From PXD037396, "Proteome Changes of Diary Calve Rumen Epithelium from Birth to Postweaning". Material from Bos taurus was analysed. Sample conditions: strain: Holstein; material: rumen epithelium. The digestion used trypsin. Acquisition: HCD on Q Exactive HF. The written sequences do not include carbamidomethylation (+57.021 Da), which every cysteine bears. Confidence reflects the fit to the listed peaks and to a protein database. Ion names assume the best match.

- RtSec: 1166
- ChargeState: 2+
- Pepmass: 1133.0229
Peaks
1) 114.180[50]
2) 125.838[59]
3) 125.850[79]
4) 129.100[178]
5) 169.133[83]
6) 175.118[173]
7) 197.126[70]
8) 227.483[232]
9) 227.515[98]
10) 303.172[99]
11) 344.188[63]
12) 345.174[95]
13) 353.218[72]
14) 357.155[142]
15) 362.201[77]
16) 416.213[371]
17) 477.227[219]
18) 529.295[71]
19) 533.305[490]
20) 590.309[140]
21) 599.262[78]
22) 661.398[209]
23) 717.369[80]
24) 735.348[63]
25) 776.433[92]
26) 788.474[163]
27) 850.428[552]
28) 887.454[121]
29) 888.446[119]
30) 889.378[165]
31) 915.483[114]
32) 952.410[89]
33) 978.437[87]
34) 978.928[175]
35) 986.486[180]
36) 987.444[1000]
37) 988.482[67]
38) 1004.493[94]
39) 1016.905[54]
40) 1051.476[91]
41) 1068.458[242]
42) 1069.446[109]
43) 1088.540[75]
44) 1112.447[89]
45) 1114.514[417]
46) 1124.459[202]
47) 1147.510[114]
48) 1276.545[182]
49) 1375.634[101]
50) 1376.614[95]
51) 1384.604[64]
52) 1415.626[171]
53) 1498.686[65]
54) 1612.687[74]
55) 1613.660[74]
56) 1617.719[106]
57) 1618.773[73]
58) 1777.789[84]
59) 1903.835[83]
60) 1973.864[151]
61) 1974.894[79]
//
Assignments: y3 +QSK (362.201) | y4 +N[Deamidated] (477.227) | y5 +L (590.309) | y7 +PY (850.428) | y9 +CH (1147.510) | y10 +E (1276.545) | y11 +V (1375.634) | y13 +NQ (1617.719) | y14++ +C (889.378) | y16 +PV (1973.864) | y16++ (987.444) | y17++ +K (1051.476) | b11 (1415.626) | b15 (1903.835) | b15++ (952.410) | y1-H2O (129.100) | y3-H2O (344.188) | y3-NH3 (345.174) | y6-H2O (735.348) | y16-H2O++ (978.437) | y16-NH3++ (978.928) | internal PV-CO (169.133) | internal PV (197.126) | internal PVC (357.155)
Assignment: YKPVCNQVECHPYLN[Deamidated]QSK, probability 99%
Theoretical neutral mass: 2264.0354 Da | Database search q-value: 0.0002 | Measured neutral mass: 2264.031 Da | Residues whose order the peaks leave open: P3-V4, N6-Q7, C10-H11, P12-Y13, Q16-K18